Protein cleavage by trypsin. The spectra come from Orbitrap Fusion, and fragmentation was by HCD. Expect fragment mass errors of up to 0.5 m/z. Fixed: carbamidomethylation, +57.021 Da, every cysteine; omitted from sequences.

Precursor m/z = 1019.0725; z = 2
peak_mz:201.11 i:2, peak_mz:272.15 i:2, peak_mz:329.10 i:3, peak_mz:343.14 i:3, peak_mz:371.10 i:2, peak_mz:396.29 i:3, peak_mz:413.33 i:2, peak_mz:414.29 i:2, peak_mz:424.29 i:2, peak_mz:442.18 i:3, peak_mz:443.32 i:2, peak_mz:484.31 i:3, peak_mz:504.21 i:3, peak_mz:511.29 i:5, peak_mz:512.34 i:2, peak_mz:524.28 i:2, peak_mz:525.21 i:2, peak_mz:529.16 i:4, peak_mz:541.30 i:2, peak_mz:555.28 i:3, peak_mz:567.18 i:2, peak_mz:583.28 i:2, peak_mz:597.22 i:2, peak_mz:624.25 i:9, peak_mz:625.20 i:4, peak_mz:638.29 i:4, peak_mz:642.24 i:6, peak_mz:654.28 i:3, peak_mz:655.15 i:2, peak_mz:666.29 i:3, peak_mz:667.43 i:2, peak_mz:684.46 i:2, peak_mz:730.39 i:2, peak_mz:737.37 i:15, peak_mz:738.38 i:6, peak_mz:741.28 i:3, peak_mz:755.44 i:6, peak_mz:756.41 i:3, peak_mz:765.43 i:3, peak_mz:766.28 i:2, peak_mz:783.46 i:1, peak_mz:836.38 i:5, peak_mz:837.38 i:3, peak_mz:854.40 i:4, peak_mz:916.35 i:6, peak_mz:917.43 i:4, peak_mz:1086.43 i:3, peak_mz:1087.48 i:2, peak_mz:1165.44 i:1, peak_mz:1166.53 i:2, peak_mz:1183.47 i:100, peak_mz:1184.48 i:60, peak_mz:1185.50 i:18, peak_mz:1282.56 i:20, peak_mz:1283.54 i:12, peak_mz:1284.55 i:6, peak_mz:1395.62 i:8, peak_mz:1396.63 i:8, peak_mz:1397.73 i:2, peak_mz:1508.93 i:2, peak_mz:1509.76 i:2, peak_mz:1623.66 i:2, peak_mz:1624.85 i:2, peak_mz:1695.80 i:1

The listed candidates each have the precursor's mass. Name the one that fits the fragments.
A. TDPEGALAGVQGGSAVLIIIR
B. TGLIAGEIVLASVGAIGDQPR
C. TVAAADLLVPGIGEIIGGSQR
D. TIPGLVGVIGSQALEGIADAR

The answer is TVAAADLLVPGIGEIIGGSQR, option C. Matched b and y fragment ions: 5 for A, 8 for B, 17 for C and 2 for D.

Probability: 0.99
Assignments: 272.15 = b3; 343.14 = b4; 396.29 = b5-H2O; 504.21 = y5; 511.29 = b6-H2O; 512.34 = b6-H2O M+1; 529.16 = b6; 583.28 = y12-H2O(2+); 624.25 = b7-H2O; 625.20 = b7-H2O M+1; 642.24 = b7; 730.39 = y7; 737.37 = b8-H2O; 738.38 = b8-H2O M+1; 755.44 = b8; 756.41 = b8 M+1; 836.38 = b9-H2O; 837.38 = b9-H2O M+1; 854.40 = b9; 916.35 = y9; 917.43 = y9 M+1; 1086.43 = y11; 1087.48 = y11 M+1; 1166.53 = y12-NH3; 1183.47 = y12; 1184.48 = y12 M+1; 1282.56 = y13; 1283.54 = y13 M+1; 1395.62 = y14; 1396.63 = y14 M+1; 1508.93 = y15; 1509.76 = y15 M+1; 1623.66 = y16; 1624.85 = y16 M+1